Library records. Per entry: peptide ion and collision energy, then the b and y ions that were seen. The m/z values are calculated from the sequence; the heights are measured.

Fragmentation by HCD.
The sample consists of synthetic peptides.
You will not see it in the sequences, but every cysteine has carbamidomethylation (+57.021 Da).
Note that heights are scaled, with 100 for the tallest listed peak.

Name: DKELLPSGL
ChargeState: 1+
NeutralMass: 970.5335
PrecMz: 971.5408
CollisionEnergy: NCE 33
peak_list:
- [132.1019, 3, "y1"]
- [189.1234, 3, "y2"]
- [244.1292, 30, "b2"]
- [276.1554, 15, "y3"]
- [373.1718, 32, "b3"]
- [373.2082, 100, "y4"]
- [486.2558, 100, "b4"]
- [599.3399, 83, "b5"]
- [696.3926, 4, "b6"]
- [783.4247, 3, "b7"]
- [840.4462, 2, "b8"]
- [856.5139, 2, "y8"]

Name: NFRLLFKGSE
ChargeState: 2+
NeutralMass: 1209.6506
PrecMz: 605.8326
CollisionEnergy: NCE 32
peak_list:
- [148.0604, 32, "y1"]
- [235.0925, 17, "y2"]
- [262.1186, 5, "b2"]
- [292.1139, 7, "y3"]
- [418.2197, 14, "b3"]
- [420.2089, 35, "y4"]
- [460.2793, 4, "b7(2+)"]
- [488.7900, 43, "b8(2+)"]
- [531.3038, 10, "b4"]
- [532.3060, 39, "b9(2+)"]
- [548.8111, 6, "y9(2+)"]
- [567.2773, 21, "y5"]
- [644.3879, 55, "b5"]
- [791.4563, 100, "b6"]
- [793.4454, 6, "y7"]
- [919.5512, 55, "b7"]
- [949.5466, 6, "y8"]
- [976.5727, 13, "b8"]

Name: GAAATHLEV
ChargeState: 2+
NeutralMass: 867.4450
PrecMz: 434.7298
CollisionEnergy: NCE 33
peak_list:
- [118.0863, 28, "y1"]
- [129.0659, 100, "b2"]
- [200.1030, 37, "b3"]
- [247.1288, 2, "y2"]
- [271.1401, 2, "b4"]
- [335.1819, 11, "y6(2+)"]
- [360.2129, 3, "y3"]
- [372.1878, 1, "b5"]
- [497.2718, 29, "y4"]
- [509.2467, 8, "b6"]
- [598.3195, 22, "y5"]
- [622.3307, 7, "b7"]
- [669.3566, 23, "y6"]
- [740.3937, 25, "y7"]
- [751.3734, 5, "b8"]

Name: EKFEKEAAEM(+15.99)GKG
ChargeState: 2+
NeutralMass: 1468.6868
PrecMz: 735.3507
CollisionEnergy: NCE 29
peak_list:
- [204.1343, 39, "y2"]
- [258.1448, 35, "b2"]
- [261.1557, 43, "y3"]
- [405.2133, 87, "b3"]
- [408.1911, 57, "y4"]
- [468.7264, 13, "y9(2+)"]
- [533.2477, 13, "y10(2+)"]
- [534.2559, 43, "b4"]
- [537.2337, 35, "y5"]
- [606.7819, 74, "y11(2+)"]
- [608.2708, 48, "y6"]
- [662.3508, 30, "b5"]
- [670.8294, 57, "y12(2+)"]
- [679.3079, 74, "y7"]
- [697.8347, 91, "b12(2+)"]
- [791.3934, 22, "b6"]
- [808.3505, 74, "y8"]
- [862.4305, 30, "b7"]
- [933.4677, 30, "b8"]
- [936.4455, 70, "y9"]
- [1062.5103, 43, "b9"]
- [1065.4882, 61, "y10"]
- [1209.5457, 26, "b10"]
- [1212.5565, 100, "y11"]
- [1266.5671, 17, "b11"]

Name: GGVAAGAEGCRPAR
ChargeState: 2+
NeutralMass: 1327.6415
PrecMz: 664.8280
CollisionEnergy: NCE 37
peak_list:
- [175.1190, 47, "y1"]
- [214.1186, 100, "b3"]
- [285.1557, 46, "b4"]
- [343.2088, 53, "y3"]
- [356.1928, 7, "b5"]
- [413.2143, 6, "b6"]
- [423.2060, 3, "y7(2+)"]
- [458.7245, 6, "y8(2+)"]
- [484.2514, 4, "b7"]
- [487.2353, 12, "y9(2+)"]
- [499.3099, 3, "y4"]
- [522.7538, 19, "y10(2+)"]
- [542.2537, 3, "b12(2+)"]
- [558.2723, 32, "y11(2+)"]
- [607.8066, 6, "y12(2+)"]
- [613.2940, 5, "b8"]
- [636.3173, 5, "y13(2+)"]
- [716.3621, 17, "y6"]
- [845.4047, 5, "y7"]
- [973.4632, 17, "y9"]
- [986.4473, 18, "b11"]
- [1044.5004, 13, "y10"]
- [1115.5375, 9, "y11"]
- [1154.5371, 11, "b13"]

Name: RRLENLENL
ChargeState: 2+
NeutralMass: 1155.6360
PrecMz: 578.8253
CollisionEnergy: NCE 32
peak_list:
- [132.1019, 6, "y1"]
- [246.1448, 16, "y2"]
- [278.1717, 13, "b4(2+)"]
- [313.2095, 6, "b2"]
- [335.1932, 23, "b5(2+)"]
- [391.7352, 10, "b6(2+)"]
- [426.2935, 3, "b3"]
- [456.2565, 100, "b7(2+)"]
- [513.2780, 55, "b8(2+)"]
- [555.3362, 10, "b4"]
- [669.3791, 3, "b5"]
- [911.5057, 6, "b7"]

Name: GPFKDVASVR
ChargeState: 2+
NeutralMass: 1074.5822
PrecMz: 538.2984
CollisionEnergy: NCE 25
peak_list:
- [155.0815, 37, "b2"]
- [175.1190, 12, "y1"]
- [274.1874, 2, "y2"]
- [302.1499, 31, "b3"]
- [361.2194, 9, "y3"]
- [387.7271, 16, "y7(2+)"]
- [430.2449, 16, "b4"]
- [432.2565, 20, "y4"]
- [461.2613, 19, "y8(2+)"]
- [509.7876, 25, "y9(2+)"]
- [531.3250, 41, "y5"]
- [545.2719, 19, "b5"]
- [644.3402, 9, "b6"]
- [646.3519, 100, "y6"]
- [715.3774, 6, "b7"]
- [774.4468, 41, "y7"]
- [802.4094, 2, "b8"]
- [901.4778, 6, "b9"]
- [921.5153, 26, "y8"]

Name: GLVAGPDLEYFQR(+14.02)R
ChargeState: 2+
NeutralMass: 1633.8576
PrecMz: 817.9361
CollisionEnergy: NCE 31
peak_list:
- [171.1128, 12, "b2"]
- [175.1190, 13, "y1"]
- [270.1812, 25, "b3"]
- [341.2183, 3, "b4"]
- [513.2800, 100, "y7(2+)"]
- [610.3195, 2, "b7"]
- [619.3198, 15, "y9(2+)"]
- [647.8306, 15, "y10(2+)"]
- [683.3491, 21, "y11(2+)"]
- [723.4036, 2, "b8"]
- [732.8834, 12, "y12(2+)"]
- [783.4260, 9, "y5"]
- [789.4254, 3, "y13(2+)"]
- [852.4462, 3, "b9"]
- [1025.5527, 6, "y7"]
- [1237.6324, 5, "y9"]
- [1294.6538, 6, "y10"]
- [1365.6909, 3, "y11"]
- [1460.7533, 3, "b13"]

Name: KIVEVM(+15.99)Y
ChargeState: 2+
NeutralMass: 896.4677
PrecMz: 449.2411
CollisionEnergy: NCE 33
peak_list:
- [182.0812, 61, "y1"]
- [242.1863, 5, "b2"]
- [329.1166, 23, "y2"]
- [341.2547, 13, "b3"]
- [428.1850, 3, "y3"]
- [470.2973, 35, "b4"]
- [569.3657, 100, "b5"]
- [716.4011, 10, "b6"]

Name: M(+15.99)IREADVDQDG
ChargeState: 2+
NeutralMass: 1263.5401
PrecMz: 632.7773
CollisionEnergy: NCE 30
peak_list:
- [191.0663, 22, "y2"]
- [261.1267, 2, "b2"]
- [309.1574, 1, "b5(2+)"]
- [319.1248, 8, "y3"]
- [366.6709, 19, "b6(2+)"]
- [416.2051, 9, "b7(2+)"]
- [417.2278, 5, "b3"]
- [434.1518, 6, "y4"]
- [473.7186, 38, "b8(2+)"]
- [537.7479, 3, "b9(2+)"]
- [546.2704, 5, "b4"]
- [595.2614, 5, "b10(2+)"]
- [617.3076, 14, "b5"]
- [732.3345, 100, "b6"]
- [831.4029, 82, "b7"]
- [946.4299, 69, "b8"]
- [1004.4279, 4, "y9"]
- [1074.4884, 15, "b9"]

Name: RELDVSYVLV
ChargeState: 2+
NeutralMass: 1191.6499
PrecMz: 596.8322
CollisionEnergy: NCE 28
peak_list:
- [118.0863, 4, "y1"]
- [231.1703, 32, "y2"]
- [350.6848, 1, "b6(2+)"]
- [432.2165, 5, "b7(2+)"]
- [481.7507, 8, "b8(2+)"]
- [514.2620, 4, "b4"]
- [613.3304, 3, "b5"]
- [700.3624, 15, "b6"]
- [863.4258, 73, "b7"]
- [962.4942, 100, "b8"]
- [1075.5782, 11, "b9"]

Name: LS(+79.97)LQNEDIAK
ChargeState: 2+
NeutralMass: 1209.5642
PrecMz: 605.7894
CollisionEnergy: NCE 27
peak_list:
- [147.1128, 24, "y1"]
- [218.1499, 32, "y2"]
- [281.0897, 16, "b2"]
- [331.2340, 24, "y3"]
- [394.1738, 1, "b3"]
- [409.2061, 21, "y7(2+)"]
- [446.2609, 21, "y4"]
- [465.7482, 8, "y8(2+)"]
- [522.2324, 2, "b4"]
- [575.3035, 21, "y5"]
- [689.3464, 100, "y6"]
- [817.4050, 61, "y7"]
- [880.3448, 1, "b7"]
- [930.4891, 25, "y8"]
- [1097.4874, 11, "y9"]

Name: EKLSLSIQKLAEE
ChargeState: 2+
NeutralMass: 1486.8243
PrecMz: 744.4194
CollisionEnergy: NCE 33
peak_list:
- [148.0604, 20, "y1"]
- [258.1448, 48, "b2"]
- [277.1030, 19, "y2"]
- [348.1401, 15, "y3"]
- [371.2289, 100, "b3"]
- [458.2609, 24, "b4"]
- [461.2242, 7, "y4"]
- [514.3110, 4, "b9(2+)"]
- [570.8530, 7, "b10(2+)"]
- [571.3450, 24, "b5"]
- [589.3192, 54, "y5"]
- [606.3715, 13, "b11(2+)"]
- [658.3770, 9, "b6"]
- [670.8928, 19, "b12(2+)"]
- [679.8981, 15, "y12(2+)"]
- [717.3777, 30, "y6"]
- [771.4611, 20, "b7"]
- [830.4618, 17, "y7"]
- [899.5197, 17, "b8"]
- [917.4938, 46, "y8"]
- [1027.6146, 13, "b9"]
- [1030.5779, 17, "y9"]
- [1117.6100, 44, "y10"]
- [1140.6987, 11, "b10"]
- [1211.7358, 15, "b11"]
- [1230.6940, 28, "y11"]